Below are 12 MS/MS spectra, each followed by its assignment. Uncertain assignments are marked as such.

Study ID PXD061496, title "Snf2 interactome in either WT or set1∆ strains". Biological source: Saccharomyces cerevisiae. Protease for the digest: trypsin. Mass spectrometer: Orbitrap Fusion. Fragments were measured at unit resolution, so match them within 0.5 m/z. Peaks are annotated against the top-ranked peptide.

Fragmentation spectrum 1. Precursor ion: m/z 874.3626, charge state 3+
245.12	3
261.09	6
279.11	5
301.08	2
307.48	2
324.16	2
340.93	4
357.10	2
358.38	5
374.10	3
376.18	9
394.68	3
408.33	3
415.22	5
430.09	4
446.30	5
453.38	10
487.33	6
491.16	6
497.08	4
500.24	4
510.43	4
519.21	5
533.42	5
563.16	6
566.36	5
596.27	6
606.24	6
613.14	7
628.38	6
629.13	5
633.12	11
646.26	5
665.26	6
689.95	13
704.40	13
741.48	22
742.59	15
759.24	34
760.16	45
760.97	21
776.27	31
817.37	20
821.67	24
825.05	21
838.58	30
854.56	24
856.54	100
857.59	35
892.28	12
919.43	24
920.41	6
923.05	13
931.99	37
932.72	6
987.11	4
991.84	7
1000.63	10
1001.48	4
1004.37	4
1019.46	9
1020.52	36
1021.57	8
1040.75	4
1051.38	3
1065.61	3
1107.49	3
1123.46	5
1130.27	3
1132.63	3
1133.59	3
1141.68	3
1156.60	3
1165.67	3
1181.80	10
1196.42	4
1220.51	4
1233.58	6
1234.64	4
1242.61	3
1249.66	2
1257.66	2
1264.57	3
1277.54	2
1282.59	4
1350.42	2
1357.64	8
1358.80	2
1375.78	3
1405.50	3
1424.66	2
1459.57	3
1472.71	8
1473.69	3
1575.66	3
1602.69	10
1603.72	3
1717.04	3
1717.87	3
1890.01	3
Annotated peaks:
376.18: y4
491.16: y5 +D
606.24: y6 +N(+0.98)
1020.52: y10
1264.57: y12 +DE
633.12: y12 2+
931.99: y18 2+
1000.63: y19 2+ +H
1107.49: y21 2+ +IT
279.11: b2 +YD
408.33: b3 +E
759.24: b6 +ITH
856.54: b7 +P
1141.68: b10 +PST
1242.61: b11 +T
1357.64: b12 +D
1472.71: b13 +D
923.05: y18-H2O 2+
838.58: b7-H2O
857.59: b7 iso1
1021.57: y10 iso1
1358.80: b12 iso1
1473.69: b13 iso1
ID: YDEITHPPSTTDDENGDKN(+0.98)DN(+0.98)GGK
Match confidence: possible
Next best: YDEITHPPSTTDDEN(+0.98)GDKNDN(+0.98)GGK - unlikely
From protein: SWI/SNF complex subunit SWI3 (SWI3, P32591)

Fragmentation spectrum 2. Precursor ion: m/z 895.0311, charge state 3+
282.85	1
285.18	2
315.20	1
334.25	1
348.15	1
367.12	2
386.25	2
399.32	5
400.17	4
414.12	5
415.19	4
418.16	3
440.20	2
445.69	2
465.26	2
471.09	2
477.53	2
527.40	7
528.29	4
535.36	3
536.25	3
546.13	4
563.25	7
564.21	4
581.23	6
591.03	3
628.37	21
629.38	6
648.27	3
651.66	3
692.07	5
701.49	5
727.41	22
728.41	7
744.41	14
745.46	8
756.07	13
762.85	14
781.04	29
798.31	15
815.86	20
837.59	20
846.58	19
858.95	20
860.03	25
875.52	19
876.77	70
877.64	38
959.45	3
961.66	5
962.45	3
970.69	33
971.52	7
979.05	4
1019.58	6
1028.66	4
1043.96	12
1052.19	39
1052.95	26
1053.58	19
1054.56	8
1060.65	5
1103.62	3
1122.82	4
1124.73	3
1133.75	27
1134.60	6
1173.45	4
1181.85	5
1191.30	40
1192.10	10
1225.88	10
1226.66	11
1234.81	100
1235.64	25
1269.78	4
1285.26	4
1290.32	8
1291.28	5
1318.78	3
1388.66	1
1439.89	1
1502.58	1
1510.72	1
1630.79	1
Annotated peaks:
399.32: y3 +HDK
628.37: y5 +TQ
727.41: y6 +V
1053.58: y8 +YY
692.07: y11 2+ +SNQ
1510.72: y13 +AG
756.07: y13 2+
970.69: y16 2+ +YED(+21.98)
1052.19: y17 2+ +Y
1133.75: y18 2+ +Y
1191.30: y19 2+ +D
1234.81: y20 2+ +S
1285.26: y21 2+ +T
418.16: b4
581.23: b5 +Y
744.41: b6 +Y
1173.45: b9 +YED(+21.98)
1388.66: b12 +AGS
1502.58: b13 +N
979.05: b16 2+ +QYY
1028.66: b17 2+ +V
563.25: b5-H2O
1225.88: y20-H2O 2+ or y20-NH3 2+
629.38: y5 iso1
728.41: y6 iso1
745.46: b6 iso1
1054.56: y8 iso1
ID: NTSDYYYEDAGSNQYYVTQHDK and a sodium ion in place of a proton (+21.982 Da), position not fixed by the fragments
Match confidence: probable
From protein: SWI/SNF chromatin-remodeling complex subunit SWI1 (SWI1, P09547)

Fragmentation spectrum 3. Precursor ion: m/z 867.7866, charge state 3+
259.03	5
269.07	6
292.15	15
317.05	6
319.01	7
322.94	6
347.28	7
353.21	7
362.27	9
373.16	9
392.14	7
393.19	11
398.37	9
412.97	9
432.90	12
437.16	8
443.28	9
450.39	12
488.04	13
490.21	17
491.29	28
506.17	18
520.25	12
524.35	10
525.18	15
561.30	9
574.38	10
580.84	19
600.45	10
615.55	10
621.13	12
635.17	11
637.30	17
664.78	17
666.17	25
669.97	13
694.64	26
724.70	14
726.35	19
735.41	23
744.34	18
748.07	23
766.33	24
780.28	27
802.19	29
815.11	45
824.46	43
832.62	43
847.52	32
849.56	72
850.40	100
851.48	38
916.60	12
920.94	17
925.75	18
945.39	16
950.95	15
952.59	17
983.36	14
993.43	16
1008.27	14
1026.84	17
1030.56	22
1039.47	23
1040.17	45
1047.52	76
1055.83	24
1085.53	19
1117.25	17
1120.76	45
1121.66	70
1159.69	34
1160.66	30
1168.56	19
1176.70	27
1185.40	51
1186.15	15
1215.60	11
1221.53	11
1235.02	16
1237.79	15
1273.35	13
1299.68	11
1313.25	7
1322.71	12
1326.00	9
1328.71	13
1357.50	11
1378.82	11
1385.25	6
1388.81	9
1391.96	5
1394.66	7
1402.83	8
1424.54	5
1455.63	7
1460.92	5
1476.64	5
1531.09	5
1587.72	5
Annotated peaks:
524.35: y4
637.30: y5 +I
1378.82: y12
824.46: y15 2+ +VGI
1120.76: y21 2+
362.27: b3 +FTI
491.29: b4 +E
744.34: b7 +PGV
669.97: b13 2+
925.75: b18 2+
983.36: b19 2+ +D
1039.47: b20 2+ +I
1185.40: b22 2+ +YQ
506.17: y4-H2O
735.41: y6-NH3
726.35: b7-H2O
916.60: b18-H2O 2+
1030.56: b20-H2O 2+
ID: FTIEPGVLPVGIDTHTATDIYQTL
Match confidence: likely

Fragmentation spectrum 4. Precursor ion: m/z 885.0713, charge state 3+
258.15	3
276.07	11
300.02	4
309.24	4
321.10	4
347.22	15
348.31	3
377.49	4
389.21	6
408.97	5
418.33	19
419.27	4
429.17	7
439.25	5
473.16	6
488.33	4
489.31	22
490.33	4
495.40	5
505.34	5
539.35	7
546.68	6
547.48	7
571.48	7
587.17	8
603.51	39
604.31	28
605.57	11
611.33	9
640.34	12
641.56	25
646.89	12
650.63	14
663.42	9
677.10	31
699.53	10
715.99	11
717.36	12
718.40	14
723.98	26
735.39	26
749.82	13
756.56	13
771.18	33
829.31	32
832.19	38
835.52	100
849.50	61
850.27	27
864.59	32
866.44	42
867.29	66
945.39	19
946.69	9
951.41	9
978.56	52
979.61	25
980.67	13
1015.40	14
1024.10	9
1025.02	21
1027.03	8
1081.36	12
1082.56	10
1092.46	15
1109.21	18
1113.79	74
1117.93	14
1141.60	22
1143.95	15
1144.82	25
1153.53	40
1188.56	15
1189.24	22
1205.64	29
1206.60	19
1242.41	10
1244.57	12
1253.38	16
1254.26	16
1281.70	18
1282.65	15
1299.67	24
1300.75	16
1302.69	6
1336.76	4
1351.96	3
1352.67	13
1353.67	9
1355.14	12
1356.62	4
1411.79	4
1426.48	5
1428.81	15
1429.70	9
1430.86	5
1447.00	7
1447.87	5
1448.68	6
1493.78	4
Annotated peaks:
347.22: y3 +AEK
418.33: y4 +A
489.31: y5 +A
864.59: y8 +M(+15.99)ID
978.56: y9 +N
1141.60: y10 +Y
571.48: y10 2+
1299.67: y12 +GT
650.63: y12 2+
723.98: y13 2+ +F
408.97: b8 2+
945.39: b9 +E
1092.46: b10 +F
1205.64: b11 +I
603.51: b11 2+
1352.67: b12 +F
677.10: b12 2+
1253.38: b23 2+
641.56: y12-H2O 2+
1493.78: b14-NH3
717.36: y7 or a7
419.27: y4 iso1
490.33: y5 iso1
979.61: y9 iso1
1206.60: b11 iso1
1300.75: y12 iso1
1353.67: b12 iso1
ID: RTDEGGEAEFIFGTYNM(+15.99)IDAAAEK with an M+2 precursor
Match confidence: confident
Modified residues: oxidation on M17; Share of listed intensity explained: 31%; From protein: Actin-related protein 7 (ARP7, Q12406)

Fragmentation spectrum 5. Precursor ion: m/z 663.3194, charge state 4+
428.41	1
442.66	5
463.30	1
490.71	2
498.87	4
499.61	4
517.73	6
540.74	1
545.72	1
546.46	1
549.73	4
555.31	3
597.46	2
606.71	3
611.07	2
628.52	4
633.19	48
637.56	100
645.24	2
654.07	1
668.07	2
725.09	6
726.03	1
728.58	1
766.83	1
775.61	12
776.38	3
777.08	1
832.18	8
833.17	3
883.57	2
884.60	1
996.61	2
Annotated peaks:
490.71: y8 2+
498.87: b8 2+
ID: YIHLNELLTND(+57.02)ESAFENLMGNR
Match confidence: unlikely
Next best: YIHLNELLTNDE(+57.02)SAFENLMGNR - unlikely

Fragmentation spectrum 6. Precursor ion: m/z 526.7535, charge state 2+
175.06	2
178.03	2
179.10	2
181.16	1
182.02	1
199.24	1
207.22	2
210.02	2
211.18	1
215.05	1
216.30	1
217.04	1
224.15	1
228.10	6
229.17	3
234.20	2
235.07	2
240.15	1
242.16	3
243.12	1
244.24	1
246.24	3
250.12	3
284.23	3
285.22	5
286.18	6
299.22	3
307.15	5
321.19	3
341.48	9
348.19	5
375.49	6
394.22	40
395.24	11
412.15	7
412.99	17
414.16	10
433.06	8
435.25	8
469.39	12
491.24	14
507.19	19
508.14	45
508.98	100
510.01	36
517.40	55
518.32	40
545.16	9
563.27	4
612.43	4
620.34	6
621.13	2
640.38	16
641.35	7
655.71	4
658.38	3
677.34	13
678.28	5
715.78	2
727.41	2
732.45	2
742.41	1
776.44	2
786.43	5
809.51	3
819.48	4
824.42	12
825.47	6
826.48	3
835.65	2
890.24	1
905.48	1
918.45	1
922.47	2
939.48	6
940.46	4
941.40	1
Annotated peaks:
234.20: y2 +SK
321.19: y3 +S
435.25: y4 +N
563.27: y5 +Q
939.48: y8 +NFN(+0.98)
228.10: b2 +LN
819.48: b7
545.16: y5-H2O
210.02: b2-H2O
517.40: p-H2O 2+
940.46: y8 iso1
ID: LNFN(+0.98)QNSSK
Match confidence: likely
Next best: LN(+0.98)FNQNSSK - unlikely
From protein: SWI/SNF complex subunit SWI3 (SWI3, P32591)

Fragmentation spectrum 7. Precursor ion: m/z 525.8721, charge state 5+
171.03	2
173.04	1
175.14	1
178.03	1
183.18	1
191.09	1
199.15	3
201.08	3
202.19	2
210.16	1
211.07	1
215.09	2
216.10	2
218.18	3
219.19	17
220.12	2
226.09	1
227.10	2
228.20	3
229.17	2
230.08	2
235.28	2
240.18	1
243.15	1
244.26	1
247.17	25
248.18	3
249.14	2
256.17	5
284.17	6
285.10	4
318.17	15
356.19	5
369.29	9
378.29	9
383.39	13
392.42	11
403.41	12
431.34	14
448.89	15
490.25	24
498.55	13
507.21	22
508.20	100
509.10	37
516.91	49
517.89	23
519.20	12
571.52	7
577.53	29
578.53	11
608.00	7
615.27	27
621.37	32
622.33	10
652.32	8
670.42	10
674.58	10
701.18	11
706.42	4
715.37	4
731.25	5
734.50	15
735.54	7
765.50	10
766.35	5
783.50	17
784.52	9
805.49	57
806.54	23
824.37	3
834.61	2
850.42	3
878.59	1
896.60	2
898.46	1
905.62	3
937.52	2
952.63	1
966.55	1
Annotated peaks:
219.19: y2 +LS
227.10: b2 +LL
896.60: b9
448.89: b9 2+
706.42: b13 2+
201.08: y2-H2O
369.29: a4
ID: LLIGNPNSSVVWMNYMAFQLQLS
Match confidence: possible

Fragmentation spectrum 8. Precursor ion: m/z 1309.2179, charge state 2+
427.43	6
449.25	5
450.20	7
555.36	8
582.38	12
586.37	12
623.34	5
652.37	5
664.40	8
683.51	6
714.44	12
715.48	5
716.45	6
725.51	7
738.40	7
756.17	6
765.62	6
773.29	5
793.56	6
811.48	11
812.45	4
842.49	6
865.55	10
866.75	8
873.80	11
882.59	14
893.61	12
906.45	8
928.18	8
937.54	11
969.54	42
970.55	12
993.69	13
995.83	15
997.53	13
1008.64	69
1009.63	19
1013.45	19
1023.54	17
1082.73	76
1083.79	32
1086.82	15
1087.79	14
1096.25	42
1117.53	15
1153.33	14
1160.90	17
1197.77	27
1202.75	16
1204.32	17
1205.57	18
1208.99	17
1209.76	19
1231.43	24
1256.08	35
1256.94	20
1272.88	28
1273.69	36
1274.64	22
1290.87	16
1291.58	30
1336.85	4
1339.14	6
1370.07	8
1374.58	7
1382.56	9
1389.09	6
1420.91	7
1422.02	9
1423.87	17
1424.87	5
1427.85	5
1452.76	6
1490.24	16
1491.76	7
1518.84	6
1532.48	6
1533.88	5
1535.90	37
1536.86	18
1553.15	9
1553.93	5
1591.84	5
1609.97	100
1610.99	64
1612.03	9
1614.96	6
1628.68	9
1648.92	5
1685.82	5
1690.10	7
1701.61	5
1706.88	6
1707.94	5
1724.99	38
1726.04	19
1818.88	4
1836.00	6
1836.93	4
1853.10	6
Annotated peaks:
664.40: y5
811.48: y6 +F
882.59: y7 +A
969.54: y8 +S
1082.73: y9 +I
1197.77: y10 +D
1423.87: y12 +II
1609.97: y14 +GE
1724.99: y15 +N(+0.98)
1853.10: y16 +Q
1096.25: y19 2+ +KPI
1273.69: y22 2+ +ELI
427.43: b4
555.36: b5 +K
652.37: b6 +P
765.62: b7 +I
893.61: b8 +Q
1008.64: b9 +N(+0.98)
1420.91: b13
1535.90: b14 +D
1648.92: b15 +I
793.56: y6-H2O
1591.84: y14-H2O
1706.88: y15-H2O
1836.00: y16-NH3
1290.87: b12-NH3
1518.84: b14-NH3
865.55: y7-NH3 or a8
812.45: y6 iso1
970.55: y8 iso1
1009.63: b9 iso1
1083.79: y9 iso1
1424.87: y12 iso1
1536.86: b14 iso1
1610.99: y14 iso1
1726.04: y15 iso1
1836.93: y16-NH3 iso1
ID: AELIKPIQN(+0.98)GEIIDISAFTQFLR
Match confidence: confident
Modified residues: deamidation on N9; Share of listed intensity explained: 53%; From protein: Actin-like protein ARP9 (ARP9, Q05123)

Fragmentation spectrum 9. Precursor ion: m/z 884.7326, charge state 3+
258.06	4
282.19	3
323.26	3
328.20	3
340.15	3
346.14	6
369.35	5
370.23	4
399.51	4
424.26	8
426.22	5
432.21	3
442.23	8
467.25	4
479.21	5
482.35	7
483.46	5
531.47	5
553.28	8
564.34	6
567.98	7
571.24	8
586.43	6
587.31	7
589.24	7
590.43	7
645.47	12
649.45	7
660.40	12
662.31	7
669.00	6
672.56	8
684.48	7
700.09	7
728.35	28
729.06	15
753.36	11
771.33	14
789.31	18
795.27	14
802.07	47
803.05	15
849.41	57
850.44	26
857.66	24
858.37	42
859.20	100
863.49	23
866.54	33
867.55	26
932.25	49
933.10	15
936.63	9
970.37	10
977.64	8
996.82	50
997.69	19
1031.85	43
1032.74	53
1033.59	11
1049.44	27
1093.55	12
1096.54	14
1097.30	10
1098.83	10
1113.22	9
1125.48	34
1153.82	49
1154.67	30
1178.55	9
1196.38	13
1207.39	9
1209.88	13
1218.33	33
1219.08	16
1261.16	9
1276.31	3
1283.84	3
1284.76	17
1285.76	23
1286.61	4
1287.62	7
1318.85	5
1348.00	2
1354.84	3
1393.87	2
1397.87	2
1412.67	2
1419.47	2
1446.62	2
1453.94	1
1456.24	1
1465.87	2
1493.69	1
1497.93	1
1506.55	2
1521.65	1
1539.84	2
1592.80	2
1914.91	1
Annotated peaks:
432.21: y3 +EKR
645.47: y6 +AAA
323.26: y6 2+
729.06: y13 2+
802.07: y14 2+ +F
859.20: y15 2+ +I
932.25: y16 2+ +F
996.82: y17 2+ +E
1032.74: y18 2+ +A
1125.48: y20 2+ +GE
1153.82: y21 2+ +G
1218.33: y22 2+ +E
1276.31: y23 2+ +D
346.14: b3 +TDE
589.24: b6 +GGE
660.40: b7 +A
789.31: b8 +E
1049.44: b10 +FI
1196.38: b11 +F
328.20: b3-H2O
442.23: b5-H2O
571.24: b6-H2O
771.33: b8-H2O
1178.55: b11-H2O
669.00: b13-H2O 2+
ID: TDEGGEAEFIFGTYN(+0.98)M(+15.99)IDAAAEKR
Match confidence: possible
Next best: TDEGGEAEFIFGTYNM(+15.99)IDAAAEKR with an M+1 precursor - unlikely
From protein: Actin-related protein 7 (ARP7, Q12406)

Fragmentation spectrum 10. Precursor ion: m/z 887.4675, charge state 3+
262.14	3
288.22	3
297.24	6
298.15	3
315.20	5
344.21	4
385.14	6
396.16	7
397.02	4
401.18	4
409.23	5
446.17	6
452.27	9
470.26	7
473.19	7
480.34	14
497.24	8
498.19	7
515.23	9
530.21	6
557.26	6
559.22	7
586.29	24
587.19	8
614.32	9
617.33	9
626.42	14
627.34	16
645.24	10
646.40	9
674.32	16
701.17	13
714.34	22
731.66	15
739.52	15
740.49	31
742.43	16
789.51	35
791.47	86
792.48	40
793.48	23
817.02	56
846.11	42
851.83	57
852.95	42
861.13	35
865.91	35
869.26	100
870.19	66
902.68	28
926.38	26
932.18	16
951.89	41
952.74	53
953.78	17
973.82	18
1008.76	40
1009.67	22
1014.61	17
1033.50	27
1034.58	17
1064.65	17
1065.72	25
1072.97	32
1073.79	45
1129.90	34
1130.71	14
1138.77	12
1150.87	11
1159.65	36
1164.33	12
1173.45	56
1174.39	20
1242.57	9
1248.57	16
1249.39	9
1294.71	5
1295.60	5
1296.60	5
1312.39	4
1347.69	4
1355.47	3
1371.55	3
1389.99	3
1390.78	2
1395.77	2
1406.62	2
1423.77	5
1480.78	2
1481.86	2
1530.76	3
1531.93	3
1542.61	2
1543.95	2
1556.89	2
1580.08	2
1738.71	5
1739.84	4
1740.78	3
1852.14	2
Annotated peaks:
262.14: y2 +DK
409.23: y3 +F
791.47: y7
396.16: y7 2+
1033.50: y9 +EI
1347.69: y12 +EGK
674.32: y12 2+
731.66: y13 2+ +D
789.51: y14 2+ +D
846.11: y15 2+ +L
902.68: y16 2+ +L
951.89: y17 2+ +V
1008.76: y18 2+ +I
1072.97: y19 2+ +E
1129.90: y20 2+ +I
1173.45: y21 2+ +S
315.20: b2 +QW
515.23: b4 +SI
1164.33: y21-H2O 2+
297.24: b2-H2O
385.14: b3-NH3
497.24: b4-H2O
626.42: b5-H2O
627.34: b5-NH3
739.52: b6-H2O
1065.72: b9-NH3
1294.71: b11-H2O
1423.77: b12-H2O
1480.78: b13-H2O
926.38: b16-H2O 2+ or b16-NH3 2+
1248.57: b22-H2O 2+ or b22-NH3 2+
792.48: y7 iso1
1034.58: y9 iso1
1481.86: b13-H2O iso1
ID: QWSIEIVLLDDEGKEIPATIFDK with an M+1 precursor
Match confidence: confident
Modified residues: none; Share of listed intensity explained: 40%; From protein: Transcription initiation factor TFIID subunit 14 (TAF14, P35189)

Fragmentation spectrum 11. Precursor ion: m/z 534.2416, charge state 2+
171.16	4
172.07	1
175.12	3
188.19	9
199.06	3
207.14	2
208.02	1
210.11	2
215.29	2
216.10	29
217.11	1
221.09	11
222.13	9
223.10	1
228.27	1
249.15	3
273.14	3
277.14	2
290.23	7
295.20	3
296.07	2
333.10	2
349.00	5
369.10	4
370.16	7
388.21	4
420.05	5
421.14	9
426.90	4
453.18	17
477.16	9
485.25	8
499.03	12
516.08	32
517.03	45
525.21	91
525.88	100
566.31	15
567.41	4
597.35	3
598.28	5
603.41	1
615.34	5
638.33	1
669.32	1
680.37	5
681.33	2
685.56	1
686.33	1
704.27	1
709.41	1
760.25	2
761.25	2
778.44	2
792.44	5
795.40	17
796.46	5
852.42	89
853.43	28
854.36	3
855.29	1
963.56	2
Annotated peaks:
175.12: y1 +R
290.23: y2 +D
453.18: y3 +Y
566.31: y4 +L
680.37: y5 +N
795.40: y6 +N(+0.98)
852.42: y7 +G
426.90: y7 2+
477.16: y8 2+ +T
216.10: b2 +NT
388.21: b4 +GN(+0.98)
615.34: b6 +NL
199.06: b2-NH3
370.16: b4-H2O
485.25: b5-NH3
597.35: b6-H2O
598.28: b6-NH3
188.19: a2
525.21: p-H2O 2+
567.41: y4 iso1
681.33: y5 iso1
796.46: y6 iso1
853.43: y7 iso1
ID: NTGN(+0.98)NLYDR
Match confidence: probable
Next best: NTGNN(+0.98)LYDR - unlikely
Modified residues: deamidation on N4; Share of listed intensity explained: 56%; From protein: SWI/SNF chromatin-remodeling complex subunit SWI1 (SWI1, P09547)

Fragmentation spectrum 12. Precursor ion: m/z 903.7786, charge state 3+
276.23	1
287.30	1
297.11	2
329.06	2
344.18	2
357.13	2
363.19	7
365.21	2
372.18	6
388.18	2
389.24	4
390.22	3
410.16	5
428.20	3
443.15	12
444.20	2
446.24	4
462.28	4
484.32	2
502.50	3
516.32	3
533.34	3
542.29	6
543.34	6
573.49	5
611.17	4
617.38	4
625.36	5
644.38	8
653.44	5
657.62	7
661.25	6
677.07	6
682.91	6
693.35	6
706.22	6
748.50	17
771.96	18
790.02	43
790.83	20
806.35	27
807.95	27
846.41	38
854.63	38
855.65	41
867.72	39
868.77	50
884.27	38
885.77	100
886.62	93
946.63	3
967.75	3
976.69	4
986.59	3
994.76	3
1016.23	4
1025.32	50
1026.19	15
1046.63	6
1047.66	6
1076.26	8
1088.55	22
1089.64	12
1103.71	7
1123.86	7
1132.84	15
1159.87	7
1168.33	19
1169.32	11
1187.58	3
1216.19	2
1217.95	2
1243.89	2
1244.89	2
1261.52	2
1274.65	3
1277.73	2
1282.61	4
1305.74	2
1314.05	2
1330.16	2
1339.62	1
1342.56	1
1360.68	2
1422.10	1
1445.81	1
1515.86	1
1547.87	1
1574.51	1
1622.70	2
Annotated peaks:
389.24: y3 +IEK
617.38: y5 +DI
1622.70: y14
868.77: y15 2+ +I
976.69: y17 2+ +SE
1025.32: y18 2+ +P
1132.84: y20 2+ +NT
1168.33: y21 2+ +A
446.24: b5
661.25: b7 +NT
372.18: y3-NH3
484.32: y4-H2O
428.20: b5-H2O
542.29: b6-H2O
644.38: b7-NH3
ID: TSSVANTPSEIPDAHKAEQEDIIEK
Match confidence: confident
Modified residues: none; Share of listed intensity explained: 18%; From protein: SWI/SNF complex subunit SWI3 (SWI3, P32591); Peptide ends: one end was not made by the enzyme